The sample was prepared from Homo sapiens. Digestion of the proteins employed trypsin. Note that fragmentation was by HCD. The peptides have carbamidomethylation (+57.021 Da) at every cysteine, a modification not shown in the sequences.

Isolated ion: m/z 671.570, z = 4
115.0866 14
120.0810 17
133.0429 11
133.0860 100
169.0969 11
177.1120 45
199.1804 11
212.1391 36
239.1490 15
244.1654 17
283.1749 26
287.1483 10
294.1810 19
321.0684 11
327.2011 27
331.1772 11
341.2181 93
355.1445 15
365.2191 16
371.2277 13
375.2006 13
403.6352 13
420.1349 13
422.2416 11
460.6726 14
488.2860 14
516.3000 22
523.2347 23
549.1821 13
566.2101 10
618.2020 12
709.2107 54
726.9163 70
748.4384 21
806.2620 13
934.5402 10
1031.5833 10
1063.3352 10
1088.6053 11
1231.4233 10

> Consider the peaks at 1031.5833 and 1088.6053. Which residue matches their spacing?
For a gap of 57.0220, the match is glycine (G), with residue mass 57.0215.

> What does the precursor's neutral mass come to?
Taking the proton mass 1.00728 off the m/z and then multiplying by 4 gives 2682.251 Da.

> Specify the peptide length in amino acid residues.
It contains 24 residues.

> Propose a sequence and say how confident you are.
CCVECPPCPAPPVAGPSVFLFPPK - secure

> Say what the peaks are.
120.0810  Imm-F
133.0429  a1+
169.0969  int PA
244.1654  y2+
294.1810  int PPV
321.0684  b2+
341.2181  y3+
355.1445  int CPP
365.2191  int APPV
420.1349  b3+
422.2416  int PPVAG
488.2860  y4+
516.3000  y9++
523.2347  int PPCPA
549.1821  b4+
709.2107  b5+
726.9163  y14++
748.4384  y6+
806.2620  b6+
934.5402  y8+
1031.5833  y9+
1088.6053  y10+

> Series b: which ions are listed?
b2, b3, b4, b5 and b6.